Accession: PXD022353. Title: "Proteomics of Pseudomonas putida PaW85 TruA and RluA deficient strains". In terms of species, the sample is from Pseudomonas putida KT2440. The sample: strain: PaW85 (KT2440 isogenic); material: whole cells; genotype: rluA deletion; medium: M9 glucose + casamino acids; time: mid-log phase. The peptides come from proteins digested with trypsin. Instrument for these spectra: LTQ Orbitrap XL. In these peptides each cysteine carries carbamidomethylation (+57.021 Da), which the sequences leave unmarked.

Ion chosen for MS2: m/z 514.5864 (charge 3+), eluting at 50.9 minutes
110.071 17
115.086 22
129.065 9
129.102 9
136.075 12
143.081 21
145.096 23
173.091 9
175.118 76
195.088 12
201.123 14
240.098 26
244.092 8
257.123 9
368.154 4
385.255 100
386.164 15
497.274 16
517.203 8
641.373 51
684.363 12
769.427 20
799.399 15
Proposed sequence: AAQDMQQQQQPLR 99%
PTMs: none
Chemical formula: C62H104N22O22S
Precursor mass error: -2.8 ppm
Intensity explained: 66%
Bonds covered: 7 of 12
Protein's organism: Pseudomonas putida
Measured neutral mass: 1540.737 Da
Order taken from the database: Q3-D4, P11-L12
What each peak is: a2+ (115.086), b2+ (143.081), y1+ (175.118), internal QD (244.092), internal QQ (257.123), b4-H2O+ (368.154), y3+ (385.255), b4+ (386.164), b5+ (517.203), y5+ (641.373), y6+ (769.427)